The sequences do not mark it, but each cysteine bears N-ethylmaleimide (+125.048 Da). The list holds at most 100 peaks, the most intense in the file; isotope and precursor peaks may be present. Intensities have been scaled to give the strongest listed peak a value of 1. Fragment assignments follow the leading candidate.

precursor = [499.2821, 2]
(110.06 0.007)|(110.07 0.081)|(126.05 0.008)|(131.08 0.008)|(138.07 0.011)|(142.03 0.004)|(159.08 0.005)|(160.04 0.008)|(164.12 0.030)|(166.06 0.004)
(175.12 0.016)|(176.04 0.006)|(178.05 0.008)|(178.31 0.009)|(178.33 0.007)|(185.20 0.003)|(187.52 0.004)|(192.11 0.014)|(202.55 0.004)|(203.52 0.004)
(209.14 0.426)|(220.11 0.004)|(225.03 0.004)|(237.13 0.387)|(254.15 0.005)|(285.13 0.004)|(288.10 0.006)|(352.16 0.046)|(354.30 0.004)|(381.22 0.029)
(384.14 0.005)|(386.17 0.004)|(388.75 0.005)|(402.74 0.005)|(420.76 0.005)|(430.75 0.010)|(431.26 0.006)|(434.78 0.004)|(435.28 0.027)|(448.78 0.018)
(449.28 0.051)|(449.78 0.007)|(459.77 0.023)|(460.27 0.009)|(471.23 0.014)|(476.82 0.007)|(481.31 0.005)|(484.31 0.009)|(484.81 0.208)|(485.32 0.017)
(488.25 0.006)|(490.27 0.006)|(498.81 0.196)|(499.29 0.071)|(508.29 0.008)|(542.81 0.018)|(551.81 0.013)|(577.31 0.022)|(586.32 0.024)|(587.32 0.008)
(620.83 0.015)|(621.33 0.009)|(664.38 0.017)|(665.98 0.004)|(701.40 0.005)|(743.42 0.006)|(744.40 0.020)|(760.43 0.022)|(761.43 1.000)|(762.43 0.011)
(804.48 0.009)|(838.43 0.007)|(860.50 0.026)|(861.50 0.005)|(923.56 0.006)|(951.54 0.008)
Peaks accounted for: imm. H 110.07; y1 175.12; a2 209.14; b2 237.13; internal VPG 254.15; y7++ 381.22; y8++ 430.75; y8++ M+1 431.26; internal PGVYA 488.25; y4 508.29; internal PGVYAV 587.32; y6 664.38; y7-NH3 744.40; y7 761.43; y7 M+1 762.43; y8 860.50; y8 M+1 861.50
Best hit: HVPGVYAVR
Probability: 0.99
Other possibilities: none close
PTMs: none
Intensity explained: 66%
Bonds covered: 5 of 8
Observed mass: 996.550 Da
Order not shown by the fragments: G4-V5, Y6-V8

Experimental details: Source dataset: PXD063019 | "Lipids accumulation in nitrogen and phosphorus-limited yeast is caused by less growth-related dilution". The study covers Yarrowia lipolytica and Rhodotorula toruloides. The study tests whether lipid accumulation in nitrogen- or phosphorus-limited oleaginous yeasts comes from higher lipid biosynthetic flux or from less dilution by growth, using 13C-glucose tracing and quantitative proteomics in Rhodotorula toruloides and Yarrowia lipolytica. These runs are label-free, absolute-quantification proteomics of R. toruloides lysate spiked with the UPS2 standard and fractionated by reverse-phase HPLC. The sample: strain: IFO0880; material: cells; method: label-free data-dependent acquisition, Orbitrap Fusion Lumos. Protease used: trypsin. Precursor fragmentation: HCD.